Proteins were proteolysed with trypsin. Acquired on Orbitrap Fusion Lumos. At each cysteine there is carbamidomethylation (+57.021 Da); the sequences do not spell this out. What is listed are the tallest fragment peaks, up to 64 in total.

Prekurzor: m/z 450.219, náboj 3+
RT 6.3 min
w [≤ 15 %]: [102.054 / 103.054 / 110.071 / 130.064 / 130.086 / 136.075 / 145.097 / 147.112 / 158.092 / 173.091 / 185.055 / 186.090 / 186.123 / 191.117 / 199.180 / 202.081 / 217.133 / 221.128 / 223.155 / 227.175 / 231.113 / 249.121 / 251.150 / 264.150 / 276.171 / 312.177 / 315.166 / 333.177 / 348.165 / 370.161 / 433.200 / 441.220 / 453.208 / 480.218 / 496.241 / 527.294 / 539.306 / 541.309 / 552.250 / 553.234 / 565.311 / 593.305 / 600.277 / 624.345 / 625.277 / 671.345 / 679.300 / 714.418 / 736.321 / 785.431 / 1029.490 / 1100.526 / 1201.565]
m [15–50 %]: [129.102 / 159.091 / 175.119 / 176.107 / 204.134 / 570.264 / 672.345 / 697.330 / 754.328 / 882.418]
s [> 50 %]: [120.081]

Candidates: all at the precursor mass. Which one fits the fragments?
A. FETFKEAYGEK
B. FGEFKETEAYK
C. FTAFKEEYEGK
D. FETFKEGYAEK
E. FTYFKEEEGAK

Choose C, FTAFKEEYEGK. Totals of matched b and y ions: 4 for A, 2 for B, 11 for C, 2 for D and 4 for E.

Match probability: 99%
Interpreted peaks:
- 102.054: imm. E
- 120.081: imm. F
- 129.102: y(1)-H2O
- 130.086: y(1)-NH3
- 136.075: imm. Y
- 145.097: int. TA-CO
- 147.112: y(1)
- 173.091: int. TA
- 186.123: y(2)-H2O
- 204.134: y(2)
- 221.128: a(2)
- 231.113: b(2)-H2O
- 249.121: b(2)
- 276.171: int. FK
- 315.166: y(3)-H2O
- 333.177: y(3)
- 433.200: y(7)-NH3++
- 496.241: y(4)
- 625.277: y(5)
- 736.321: y(6)-H2O
- 754.328: y(6)
- 882.418: y(7)
- 1029.490: y(8)
- 1100.526: y(9)
- 1201.565: y(10)